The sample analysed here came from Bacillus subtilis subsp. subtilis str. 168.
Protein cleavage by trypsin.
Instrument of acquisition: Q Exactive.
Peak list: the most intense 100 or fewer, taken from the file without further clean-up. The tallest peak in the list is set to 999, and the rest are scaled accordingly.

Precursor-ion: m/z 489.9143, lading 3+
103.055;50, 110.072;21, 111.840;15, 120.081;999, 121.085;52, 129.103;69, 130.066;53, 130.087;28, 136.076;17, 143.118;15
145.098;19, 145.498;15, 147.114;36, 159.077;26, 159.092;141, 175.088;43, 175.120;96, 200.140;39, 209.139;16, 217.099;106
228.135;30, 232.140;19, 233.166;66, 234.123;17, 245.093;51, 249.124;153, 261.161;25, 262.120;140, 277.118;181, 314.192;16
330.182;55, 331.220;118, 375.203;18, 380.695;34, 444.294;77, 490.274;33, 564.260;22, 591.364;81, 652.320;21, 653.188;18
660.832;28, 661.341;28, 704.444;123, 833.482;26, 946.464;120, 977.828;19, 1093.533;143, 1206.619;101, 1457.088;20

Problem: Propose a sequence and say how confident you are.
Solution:
1. FNLFWAGWDRR, probability 99%

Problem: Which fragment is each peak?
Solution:
175.120: y1+
331.220: y2+
380.695: y6++
946.464: y7+
1093.533: y8+
1206.619: y9+
660.832: y10++
262.120: b2+
375.203: b3+
314.192: y2-NH3+
652.320: y10-NH3++
245.093: b2-NH3+
234.123: a2+
200.140: internal-NL-CO
228.135: internal-NL
233.166: internal-LF-CO
261.161: internal-LF
120.081: imm. F
159.092: imm. W
121.085: imm. F isotope

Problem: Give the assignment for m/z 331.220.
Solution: The peak at m/z 331.220 belongs to y2+, i.e. the last 2 residues (RR), charge 1+.

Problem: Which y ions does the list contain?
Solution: y1, y2, y6, y7, y8, y9 and y10.